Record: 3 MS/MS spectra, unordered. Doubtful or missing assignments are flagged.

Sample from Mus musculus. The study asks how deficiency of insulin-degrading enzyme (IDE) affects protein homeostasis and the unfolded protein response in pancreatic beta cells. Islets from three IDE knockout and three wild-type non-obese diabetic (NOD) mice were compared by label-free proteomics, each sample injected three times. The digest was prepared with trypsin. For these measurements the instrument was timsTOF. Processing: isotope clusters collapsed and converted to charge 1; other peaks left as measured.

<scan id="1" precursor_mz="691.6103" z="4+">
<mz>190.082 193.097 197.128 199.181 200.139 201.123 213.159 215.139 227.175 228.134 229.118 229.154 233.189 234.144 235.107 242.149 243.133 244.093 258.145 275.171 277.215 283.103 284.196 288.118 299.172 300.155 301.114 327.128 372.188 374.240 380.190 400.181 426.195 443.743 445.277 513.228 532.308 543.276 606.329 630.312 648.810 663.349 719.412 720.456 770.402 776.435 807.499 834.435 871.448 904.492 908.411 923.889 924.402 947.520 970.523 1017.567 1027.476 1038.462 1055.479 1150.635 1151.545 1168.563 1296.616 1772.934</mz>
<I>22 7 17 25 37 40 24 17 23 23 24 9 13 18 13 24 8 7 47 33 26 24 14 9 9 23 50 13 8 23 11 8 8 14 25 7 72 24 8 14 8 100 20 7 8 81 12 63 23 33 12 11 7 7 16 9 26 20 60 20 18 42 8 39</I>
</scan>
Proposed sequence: LVSEAIAAGIFNDLGSGSNIDLC(+57.02)VISK
Certainty: 60%
Other contenders: n/a
Peak assignments: 234.144 -> y2, 606.329 -> y5, 719.412 -> y6, 834.435 -> y7, 947.520 -> y8, 213.159 -> b2, 215.139 -> y4-NH3++

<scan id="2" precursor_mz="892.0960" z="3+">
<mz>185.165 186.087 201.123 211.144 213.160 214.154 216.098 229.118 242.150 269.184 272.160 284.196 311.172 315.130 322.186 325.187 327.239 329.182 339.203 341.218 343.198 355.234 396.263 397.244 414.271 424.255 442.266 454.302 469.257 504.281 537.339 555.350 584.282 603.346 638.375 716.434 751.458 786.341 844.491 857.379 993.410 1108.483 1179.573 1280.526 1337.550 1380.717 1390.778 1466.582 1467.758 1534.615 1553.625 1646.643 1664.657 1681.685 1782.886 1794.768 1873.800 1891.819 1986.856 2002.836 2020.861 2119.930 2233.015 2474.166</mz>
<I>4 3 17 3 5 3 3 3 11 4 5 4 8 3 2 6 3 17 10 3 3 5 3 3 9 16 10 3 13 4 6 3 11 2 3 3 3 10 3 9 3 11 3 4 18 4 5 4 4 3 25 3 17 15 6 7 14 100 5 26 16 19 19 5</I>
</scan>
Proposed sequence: TVAGIIVEPIQSEGGDNHASDDFFR
Certainty: 99%
Other contenders: n/a
Error: -0.3 ppm; Backbone bonds with an ion: 19 of 24; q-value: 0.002; Protein match: 4-aminobutyrate aminotransferase, mitochondrial (Abat, P61922); Location: 286-310; Taxon: Mus musculus; Order not fixed by the main ion series: T1-V2, G15-D16, N17-H18, S20-D21, F24-R25
Peak assignments: 322.186 -> y2, 469.257 -> y3, 584.282 -> y4, 786.341 -> y6, 857.379 -> y7, 1108.483 -> y9, 1280.526 -> y11, 1337.550 -> y12, 1466.582 -> y13, 1553.625 -> y14, 1681.685 -> y15, 1794.768 -> y16, 1891.819 -> y17, 2020.861 -> y18, 2119.930 -> y19, 2233.015 -> y20, 2474.166 -> y23, 201.123 -> b2, 272.160 -> b3, 329.182 -> b4, 442.266 -> b5, 555.350 -> b6, 1664.657 -> y15-NH3, 1873.800 -> y17-H2O, 2002.836 -> y18-H2O, 311.172 -> b4-H2O, 424.255 -> b5-H2O, 537.339 -> b6-H2O, 414.271 -> a5, 185.165 -> internal IV-CO, 211.144 -> internal PI, 213.160 -> internal IV, 214.154 -> internal IQ-CO, 216.098 -> internal QS, 229.118 -> internal VE, 242.150 -> internal IQ, 284.196 -> internal GII, 339.203 -> internal PIQ, 341.218 -> internal VAGI, 355.234 -> internal AGII

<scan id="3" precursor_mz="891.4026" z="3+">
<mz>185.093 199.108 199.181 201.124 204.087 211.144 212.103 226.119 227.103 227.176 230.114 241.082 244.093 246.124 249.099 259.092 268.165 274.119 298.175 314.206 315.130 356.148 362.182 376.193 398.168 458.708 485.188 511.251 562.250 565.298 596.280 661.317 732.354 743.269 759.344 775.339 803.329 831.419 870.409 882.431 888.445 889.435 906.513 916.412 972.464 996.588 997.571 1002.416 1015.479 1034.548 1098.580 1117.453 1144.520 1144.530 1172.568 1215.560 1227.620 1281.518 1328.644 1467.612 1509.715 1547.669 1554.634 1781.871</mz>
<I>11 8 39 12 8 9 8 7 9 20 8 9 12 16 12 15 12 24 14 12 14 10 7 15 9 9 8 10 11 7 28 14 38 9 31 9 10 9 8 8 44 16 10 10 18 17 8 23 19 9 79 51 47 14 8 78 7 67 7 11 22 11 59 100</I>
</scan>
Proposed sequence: TTIPEEEEEEEEEPIGVAVEEER
Certainty: 90%
Other contenders: n/a
Error: -0.5 ppm; Backbone bonds with an ion: 7 of 22; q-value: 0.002; Protein match: Lamin-B1 (Lmnb1, P14733); Location: 549-571; Taxon: Mus musculus; Order not fixed by the main ion series: T1-E12, P14-I15, E20-R23
Peak assignments: 562.250 -> y4, 661.317 -> y5, 732.354 -> y6, 831.419 -> y7, 888.445 -> y8, 1098.580 -> y10, 1227.620 -> y11, 185.093 -> b2-H2O, 298.175 -> b3-H2O